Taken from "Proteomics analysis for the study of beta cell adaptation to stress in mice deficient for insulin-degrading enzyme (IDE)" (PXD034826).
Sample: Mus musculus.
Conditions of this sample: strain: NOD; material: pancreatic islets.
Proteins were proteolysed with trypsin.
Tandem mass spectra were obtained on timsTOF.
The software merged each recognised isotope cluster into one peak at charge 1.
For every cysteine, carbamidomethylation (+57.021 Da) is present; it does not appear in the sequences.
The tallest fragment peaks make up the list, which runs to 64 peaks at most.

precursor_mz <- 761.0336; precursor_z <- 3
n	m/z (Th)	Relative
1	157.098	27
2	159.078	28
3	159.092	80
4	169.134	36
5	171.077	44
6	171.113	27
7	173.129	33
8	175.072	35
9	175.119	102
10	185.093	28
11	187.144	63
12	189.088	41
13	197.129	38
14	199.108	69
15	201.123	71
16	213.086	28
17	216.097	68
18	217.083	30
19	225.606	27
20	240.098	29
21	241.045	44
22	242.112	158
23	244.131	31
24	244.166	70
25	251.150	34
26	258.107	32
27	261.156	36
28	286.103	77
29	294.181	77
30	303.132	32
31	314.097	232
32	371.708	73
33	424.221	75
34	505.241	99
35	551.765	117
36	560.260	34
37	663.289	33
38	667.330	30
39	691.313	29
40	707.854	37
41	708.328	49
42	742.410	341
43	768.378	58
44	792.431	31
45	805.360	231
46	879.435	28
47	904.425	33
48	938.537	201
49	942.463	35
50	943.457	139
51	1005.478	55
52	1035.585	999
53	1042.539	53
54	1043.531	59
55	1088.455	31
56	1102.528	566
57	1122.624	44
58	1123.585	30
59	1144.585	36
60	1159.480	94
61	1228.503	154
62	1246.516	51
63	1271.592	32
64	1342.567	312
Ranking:
* STSASSHACQAASPPVPAAASTPK - 90%
Calculated mass: 2280.0805 Da | Precursor error: -0.7 ppm | Taxon: Mus musculus | Order taken from the database: S1-T2, S3-A11, P15-V16, P17-T22, P23-K24
Fragment ions:
244.166 → y2 +PK
742.410 → y8
371.708 → y8^2+
938.537 → y10 +PV
1035.585 → y11 +P
1122.624 → y12 +S
189.088 → b2 +ST
1088.455 → b11
1159.480 → b12 +A
1246.516 → b13 +S
768.378 → y16-NH3^2+
171.077 → b2-H2O
258.107 → b3-H2O
1228.503 → b13-H2O
663.289 → b14-H2O^2+
294.181 → internal PPV